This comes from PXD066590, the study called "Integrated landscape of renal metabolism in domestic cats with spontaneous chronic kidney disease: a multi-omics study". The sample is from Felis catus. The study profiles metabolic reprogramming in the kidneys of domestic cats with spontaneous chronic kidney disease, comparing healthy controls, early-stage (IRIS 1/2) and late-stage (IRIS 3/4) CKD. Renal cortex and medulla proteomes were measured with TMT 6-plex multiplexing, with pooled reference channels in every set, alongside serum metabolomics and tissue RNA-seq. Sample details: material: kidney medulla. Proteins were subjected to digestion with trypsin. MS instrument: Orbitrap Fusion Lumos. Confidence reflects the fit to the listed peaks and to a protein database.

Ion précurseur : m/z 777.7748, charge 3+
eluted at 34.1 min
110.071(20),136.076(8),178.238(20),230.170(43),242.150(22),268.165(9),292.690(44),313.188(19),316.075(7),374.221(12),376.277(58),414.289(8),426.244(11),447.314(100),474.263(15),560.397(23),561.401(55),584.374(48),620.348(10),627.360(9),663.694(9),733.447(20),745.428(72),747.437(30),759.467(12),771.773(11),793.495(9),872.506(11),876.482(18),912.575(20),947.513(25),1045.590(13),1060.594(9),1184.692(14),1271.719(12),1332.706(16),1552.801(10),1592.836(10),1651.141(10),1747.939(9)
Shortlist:
1. LQALK[TMT6plex]ESGGASLAEYHAK[TMT6plex] (99%)
Mass error: +1.1 ppm; Intensity explained: 65%; Bonds covered: 12 of 17; Protein match: Apolipoprotein A-I (APOA1, A0ABI7YH13); Residues: 251-268; Organism: Felis catus; Neutral mass: 2330.303 Da
Identified fragments: immonium H (110.071), immonium Y (136.076), whole tag (230.170), b2 (242.150), y3++ (292.690), b3 (313.188), y4++ (374.221), y1 (376.277), y2 (447.314), y6++ (474.263), y3 (584.374), b11-H2O++ (627.360), y4 (747.437), precursor-H2O+++ (771.773), y5 (876.482), b6 (912.575), y6 (947.513), y16++ (1045.590), y7 (1060.594), b10 (1184.692), b11 (1271.719), y11 (1332.706), b15 (1747.939)